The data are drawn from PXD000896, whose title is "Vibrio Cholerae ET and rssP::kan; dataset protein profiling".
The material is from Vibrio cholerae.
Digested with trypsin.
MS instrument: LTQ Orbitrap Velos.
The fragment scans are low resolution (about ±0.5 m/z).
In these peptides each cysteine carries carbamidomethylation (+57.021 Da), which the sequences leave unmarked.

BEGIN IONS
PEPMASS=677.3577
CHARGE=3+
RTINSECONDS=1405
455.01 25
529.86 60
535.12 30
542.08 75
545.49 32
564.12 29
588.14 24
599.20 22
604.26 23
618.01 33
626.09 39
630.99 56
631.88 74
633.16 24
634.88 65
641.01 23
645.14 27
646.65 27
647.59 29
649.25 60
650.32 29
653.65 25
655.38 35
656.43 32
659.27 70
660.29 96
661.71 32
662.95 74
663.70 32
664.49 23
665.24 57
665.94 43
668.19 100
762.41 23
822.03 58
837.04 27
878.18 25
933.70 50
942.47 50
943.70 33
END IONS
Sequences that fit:
1. EPSLTLNSVQQALNM[Oxidation]LQK, 90%
Matched intensity: 22%
Neutral mass: 2029.051 Da
Peak identities:
y4 or b10++ 535.12
y9++ 545.49
b11++ 599.20
b12++ 634.88
y5 649.25
y5 isotope 650.32
y6 762.41
b15++ 822.03
b17++ 942.47